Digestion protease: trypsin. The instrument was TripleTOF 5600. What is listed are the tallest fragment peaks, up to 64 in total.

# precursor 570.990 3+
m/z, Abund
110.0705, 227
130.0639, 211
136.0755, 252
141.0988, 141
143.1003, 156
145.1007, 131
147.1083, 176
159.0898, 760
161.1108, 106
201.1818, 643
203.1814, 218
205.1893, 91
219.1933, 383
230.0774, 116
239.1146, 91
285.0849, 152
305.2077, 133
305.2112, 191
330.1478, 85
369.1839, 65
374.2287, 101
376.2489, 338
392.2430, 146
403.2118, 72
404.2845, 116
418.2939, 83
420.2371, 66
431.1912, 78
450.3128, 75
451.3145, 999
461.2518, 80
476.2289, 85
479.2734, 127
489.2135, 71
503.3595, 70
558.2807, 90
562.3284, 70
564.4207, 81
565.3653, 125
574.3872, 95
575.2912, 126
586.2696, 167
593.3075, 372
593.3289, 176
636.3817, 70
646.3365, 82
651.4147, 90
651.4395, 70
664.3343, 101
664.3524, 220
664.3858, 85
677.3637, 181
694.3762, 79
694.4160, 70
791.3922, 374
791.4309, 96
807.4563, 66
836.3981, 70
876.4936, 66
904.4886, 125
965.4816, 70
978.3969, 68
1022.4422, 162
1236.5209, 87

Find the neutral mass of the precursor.
Applying (m/z − 1.00728) × 3 yields 1709.948 Da.

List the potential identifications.
[iTRAQ8plex]-AWDNLLENK[iTRAQ8plex], 0.99

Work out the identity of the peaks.
451.31 y1, 565.37 y2, 694.42 y3, 376.25 b1, 562.33 b2, 677.36 b3, 791.39 b4, 904.49 b5, 876.49 a5, 159.09 immonium W, 305.21 whole tag

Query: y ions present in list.
y1, y2 and y3.